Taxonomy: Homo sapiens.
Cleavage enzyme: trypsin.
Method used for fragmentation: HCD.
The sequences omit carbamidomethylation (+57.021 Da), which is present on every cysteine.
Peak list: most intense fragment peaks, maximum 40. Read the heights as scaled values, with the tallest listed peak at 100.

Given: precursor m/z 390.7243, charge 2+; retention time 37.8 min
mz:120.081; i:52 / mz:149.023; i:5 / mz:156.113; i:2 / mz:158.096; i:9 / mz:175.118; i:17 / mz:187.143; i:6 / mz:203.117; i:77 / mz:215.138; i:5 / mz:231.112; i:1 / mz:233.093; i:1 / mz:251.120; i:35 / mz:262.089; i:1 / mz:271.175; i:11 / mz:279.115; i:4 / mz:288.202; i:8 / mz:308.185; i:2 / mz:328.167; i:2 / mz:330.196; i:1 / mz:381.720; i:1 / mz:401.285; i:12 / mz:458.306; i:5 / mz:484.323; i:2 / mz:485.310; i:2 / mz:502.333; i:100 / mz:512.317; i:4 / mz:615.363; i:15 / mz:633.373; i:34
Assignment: FMTILR
Est. probability: 99%
Precursor mass error: -3.0 ppm
From protein: 2-oxoglutarate dehydrogenase-like, mitochondrial (OGDHL, Q9ULD0)
Location: 959-964
Organism: Homo sapiens
Observed mass: 779.434 Da
Ions assigned:
* 120.081 = F immonium
* 175.118 = y1
* 187.143 = int. TI-CO
* 215.138 = int. TI
* 233.093 = int. MT
* 251.120 = a2
* 271.175 = y2-NH3
* 279.115 = b2
* 288.202 = y2
* 308.185 = y5-H2O++
* 381.720 = precursor-H2O++
* 401.285 = y3
* 484.323 = y4-H2O
* 485.310 = y4-NH3
* 502.333 = y4
* 615.363 = y5-H2O
* 633.373 = y5